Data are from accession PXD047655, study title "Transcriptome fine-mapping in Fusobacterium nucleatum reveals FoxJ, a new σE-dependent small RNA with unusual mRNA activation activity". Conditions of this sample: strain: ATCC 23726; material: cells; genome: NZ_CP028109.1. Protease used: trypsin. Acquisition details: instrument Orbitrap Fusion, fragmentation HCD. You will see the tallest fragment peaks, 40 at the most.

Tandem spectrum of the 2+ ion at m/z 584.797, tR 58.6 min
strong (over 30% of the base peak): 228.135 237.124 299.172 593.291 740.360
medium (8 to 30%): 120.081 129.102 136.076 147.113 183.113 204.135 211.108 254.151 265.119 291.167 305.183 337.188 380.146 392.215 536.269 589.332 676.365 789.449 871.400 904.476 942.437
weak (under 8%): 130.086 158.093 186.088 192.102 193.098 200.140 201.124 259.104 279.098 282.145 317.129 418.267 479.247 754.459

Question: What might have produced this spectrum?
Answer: TYDLSGNIGTK
Match probability: 0.99
Next best: none close

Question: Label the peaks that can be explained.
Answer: 237.124: a2; 904.476: y9; 676.365: y7; 136.076: Y immonium; 380.146: b3; 305.183: y3; 129.102: y1-H2O; 183.113: internal LS-H2O; 265.119: b2; 147.113: y1; 789.449: y8; 589.332: y6; 418.267: y4; 279.098: internal YD; 201.124: internal LS; 259.104: internal SGN; 130.086: y1-NH3
Probably mixed in: LNAMFGGSTSGK, charge 2, m/z 585.28; its peaks: 204.135: y2; 228.135: b2; 291.167: y3; 299.172: b3; 392.215: y4; 479.247: y5; 536.269: y6; 593.291: y7; 740.360: y8; 871.400: y9; 942.437: y10